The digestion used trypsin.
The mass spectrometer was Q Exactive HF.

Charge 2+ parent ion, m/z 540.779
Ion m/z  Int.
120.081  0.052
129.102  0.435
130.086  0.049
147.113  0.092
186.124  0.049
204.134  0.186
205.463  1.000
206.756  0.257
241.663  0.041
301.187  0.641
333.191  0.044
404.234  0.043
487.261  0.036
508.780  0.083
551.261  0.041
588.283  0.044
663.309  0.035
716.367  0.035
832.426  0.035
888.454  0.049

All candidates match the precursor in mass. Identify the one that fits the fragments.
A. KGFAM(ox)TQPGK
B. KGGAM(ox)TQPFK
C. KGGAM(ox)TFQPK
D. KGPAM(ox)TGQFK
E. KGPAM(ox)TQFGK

Answer: A (KGFAM(ox)TQPGK). Count the b and y ions that match: 7 for A, 2 for B, 2 for C, 2 for D and 3 for E.

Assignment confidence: 0.99
Peak identities: {"y1": 147.113, "y2": 204.134, "y3": 301.187, "b2": 186.124, "b3": 333.191, "b4": 404.234, "b5": 551.261, "y1-H2O": 129.102, "y1-NH3": 130.086, "y9-CH4SO": 888.454, "precursor-CH4SO++": 508.780, "Imm-F": 120.081}